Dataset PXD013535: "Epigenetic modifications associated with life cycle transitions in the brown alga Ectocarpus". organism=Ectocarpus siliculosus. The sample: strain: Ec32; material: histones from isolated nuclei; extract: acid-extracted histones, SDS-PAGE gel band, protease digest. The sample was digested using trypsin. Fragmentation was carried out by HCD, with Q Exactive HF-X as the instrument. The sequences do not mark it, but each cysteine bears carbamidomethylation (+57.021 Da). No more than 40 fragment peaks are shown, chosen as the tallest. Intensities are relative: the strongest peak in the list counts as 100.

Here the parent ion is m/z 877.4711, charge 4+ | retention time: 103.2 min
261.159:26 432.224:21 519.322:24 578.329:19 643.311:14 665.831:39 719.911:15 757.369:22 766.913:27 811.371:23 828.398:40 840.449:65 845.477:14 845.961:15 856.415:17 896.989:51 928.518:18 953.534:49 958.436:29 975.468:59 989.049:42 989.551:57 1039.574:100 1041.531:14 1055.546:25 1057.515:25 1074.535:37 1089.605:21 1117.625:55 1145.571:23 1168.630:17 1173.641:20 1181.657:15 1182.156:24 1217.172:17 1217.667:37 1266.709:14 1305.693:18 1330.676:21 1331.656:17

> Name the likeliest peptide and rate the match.
FIGNPNNAFVAQGVTALLFGGLHLAKYDQFVGK
How sure: firm, 99%

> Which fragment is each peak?
* 578.329 = y_5
* 856.415 = y_7
* 1055.546 = y_9
* 1168.630 = y_10
* 1305.693 = y_11
* 766.913 = y_14^2+
* 840.449 = y_15^2+
* 896.989 = y_16^2+
* 953.534 = y_17^2+
* 989.049 = y_18^2+
* 1039.574 = y_19^2+
* 1117.625 = y_21^2+
* 1181.657 = y_22^2+
* 1217.172 = y_23^2+
* 1266.709 = y_24^2+
* 261.159 = b_2
* 432.224 = b_4
* 643.311 = b_6
* 757.369 = b_7
* 828.398 = b_8
* 975.468 = b_9
* 1074.535 = b_10
* 1145.571 = b_11
* 811.371 = b_8-NH3
* 958.436 = b_9-NH3
* 1057.515 = b_10-NH3
* 1217.667 = b_24-H2O^2+
* 989.551 = y_18^2+ M+1
* 1182.156 = y_22^2+ M+1

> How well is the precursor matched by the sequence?
Error in ppm: +1.2 (calculated m/z 877.4700).

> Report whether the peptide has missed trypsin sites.
1, namely after K26.